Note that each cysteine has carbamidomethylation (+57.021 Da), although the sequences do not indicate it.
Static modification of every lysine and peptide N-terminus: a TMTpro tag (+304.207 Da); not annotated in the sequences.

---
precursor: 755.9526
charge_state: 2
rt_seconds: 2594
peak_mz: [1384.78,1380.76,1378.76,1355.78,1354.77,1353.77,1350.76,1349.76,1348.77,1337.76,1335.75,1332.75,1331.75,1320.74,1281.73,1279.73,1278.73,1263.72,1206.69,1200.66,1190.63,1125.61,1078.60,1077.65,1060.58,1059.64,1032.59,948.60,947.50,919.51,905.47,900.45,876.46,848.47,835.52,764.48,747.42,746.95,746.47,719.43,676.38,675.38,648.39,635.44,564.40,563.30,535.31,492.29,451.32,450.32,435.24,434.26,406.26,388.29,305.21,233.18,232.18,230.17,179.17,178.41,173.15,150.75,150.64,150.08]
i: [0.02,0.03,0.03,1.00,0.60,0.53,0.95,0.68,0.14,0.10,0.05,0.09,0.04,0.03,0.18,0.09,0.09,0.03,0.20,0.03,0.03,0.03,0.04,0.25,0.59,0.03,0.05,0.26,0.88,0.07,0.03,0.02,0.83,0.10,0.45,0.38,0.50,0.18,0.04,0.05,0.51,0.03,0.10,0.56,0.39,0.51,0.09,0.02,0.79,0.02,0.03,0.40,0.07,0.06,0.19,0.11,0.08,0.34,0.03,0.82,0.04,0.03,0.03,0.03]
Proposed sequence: EELAEALK, 0.99
Elemental formula: C55[13C]14H117N11[15N]4O21
Calculated mass: 1509.8900 Da
Error: +0.5 ppm
Matched intensity: 55%
Protein's organism: Homo sapiens
Neutral mass: 1509.891 Da
Order taken from the database: none
Fragment matches:
451.32 → y_1
564.40 → y_2
635.44 → y_3
764.48 → y_4
835.52 → y_5
948.60 → y_6
1077.65 → y_7
434.26 → b_1
563.30 → b_2
676.38 → b_3
747.42 → b_4
876.46 → b_5
947.50 → b_6
1060.58 → b_7
746.47 → y_4-H2O
1059.64 → y_7-H2O
406.26 → a_1
535.31 → a_2
648.39 → a_3
719.43 → a_4
848.47 → a_5
919.51 → a_6
1032.59 → a_7
746.95 → precursor-H2O(2+)
305.21 → whole tag

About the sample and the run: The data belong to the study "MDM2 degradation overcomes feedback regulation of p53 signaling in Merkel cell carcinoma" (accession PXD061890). Sample: Homo sapiens. The enzyme used for digestion was trypsin. For these measurements the instrument was Orbitrap Fusion Lumos and fragmentation was done by HCD.